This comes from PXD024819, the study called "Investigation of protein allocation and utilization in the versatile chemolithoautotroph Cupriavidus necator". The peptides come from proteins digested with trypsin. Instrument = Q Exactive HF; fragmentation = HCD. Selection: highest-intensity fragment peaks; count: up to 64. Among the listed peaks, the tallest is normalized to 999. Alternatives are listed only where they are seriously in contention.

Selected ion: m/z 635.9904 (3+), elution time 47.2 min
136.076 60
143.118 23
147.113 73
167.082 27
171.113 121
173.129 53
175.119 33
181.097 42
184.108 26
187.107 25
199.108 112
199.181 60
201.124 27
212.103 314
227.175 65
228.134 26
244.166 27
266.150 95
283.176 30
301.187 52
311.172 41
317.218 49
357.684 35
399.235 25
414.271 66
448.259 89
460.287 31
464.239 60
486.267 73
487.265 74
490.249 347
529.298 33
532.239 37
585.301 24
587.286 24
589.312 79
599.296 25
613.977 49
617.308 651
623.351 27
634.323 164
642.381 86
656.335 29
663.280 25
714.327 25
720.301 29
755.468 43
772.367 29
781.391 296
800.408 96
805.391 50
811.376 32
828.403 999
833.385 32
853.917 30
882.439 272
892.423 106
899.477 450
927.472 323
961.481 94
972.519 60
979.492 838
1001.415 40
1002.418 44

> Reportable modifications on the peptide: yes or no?
Modifications to report: none.

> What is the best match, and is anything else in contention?
RLESMPNVPTFGEMGLK
How sure: high

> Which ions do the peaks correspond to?
internal GL-CO at 143.118, y1 at 147.113, internal GL at 171.113, internal PT-H2O at 181.097, internal PN-CO at 184.108, internal PT at 199.108, internal PN at 212.103, internal PNV at 311.172, y3 at 317.218, b6²⁺ at 357.684, b3 at 399.235, y4 at 448.259, b8²⁺ at 464.239, b4 at 486.267, y9²⁺ at 490.249, internal PTFGE at 532.239, a5 at 589.312, b5-H2O at 599.296, b5 at 617.308, y6 at 634.323, b12-H2O²⁺ at 656.335, internal PTFGEM at 663.280, y7 at 781.391, a7 at 800.408, b7-NH3 at 811.376, b7 at 828.403, y8 at 882.439, a8 at 899.477, b8 at 927.472, y9-H2O at 961.481, y9 at 979.492
Further peaks fit a co-eluting peptide: DVRDVADDDM[+15.9949]ILDIGPK, 3+, precursor 634.98. Ions: y2 at 244.166, y3 at 301.187, y4 at 414.271, y5 at 529.298, b5 at 585.301, y6 at 642.381, y7 at 755.468, b9 at 1001.415